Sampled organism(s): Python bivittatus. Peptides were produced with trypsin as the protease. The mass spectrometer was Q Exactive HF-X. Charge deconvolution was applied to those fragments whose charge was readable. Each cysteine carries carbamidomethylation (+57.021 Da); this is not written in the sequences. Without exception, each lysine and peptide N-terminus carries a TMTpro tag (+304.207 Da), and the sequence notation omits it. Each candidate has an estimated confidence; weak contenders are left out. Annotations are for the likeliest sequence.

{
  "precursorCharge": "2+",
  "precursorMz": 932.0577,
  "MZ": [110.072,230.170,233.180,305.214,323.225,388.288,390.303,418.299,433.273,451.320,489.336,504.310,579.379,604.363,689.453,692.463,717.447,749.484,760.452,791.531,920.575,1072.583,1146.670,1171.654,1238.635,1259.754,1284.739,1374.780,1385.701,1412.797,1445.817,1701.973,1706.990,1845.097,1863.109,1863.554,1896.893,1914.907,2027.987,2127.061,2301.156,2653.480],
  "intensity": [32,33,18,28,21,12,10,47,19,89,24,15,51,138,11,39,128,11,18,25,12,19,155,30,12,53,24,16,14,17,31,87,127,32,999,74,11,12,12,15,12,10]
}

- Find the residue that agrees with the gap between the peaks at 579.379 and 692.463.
  gap=113.084; residue=leucine or isoleucine (L/I); residue mass=113.084

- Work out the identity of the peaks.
  y1 451.320, y2 579.379, y3 692.463, y4 791.531, y5 920.575, y7 1146.670, y8 1259.754, y9 1374.780, y10 1445.817, b1 418.299, b2 489.336, b3 604.363, b4 717.447, b7 1072.583, b8 1171.654, b9 1284.739, b10 1412.797, a1 390.303, a4 689.453, parent 1863.109, tag ion 305.214

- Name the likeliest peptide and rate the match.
  LADIPEEVIQK (99%)

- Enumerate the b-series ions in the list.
  b1, b2, b3, b4, b7, b8, b9 and b10.

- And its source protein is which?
  DNA mismatch repair protein (MSH6, A0A9F2R2R8), residues 1135 to 1145.

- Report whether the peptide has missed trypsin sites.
  None present.

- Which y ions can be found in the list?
  y1, y2, y3, y4, y5, y7, y8, y9 and y10.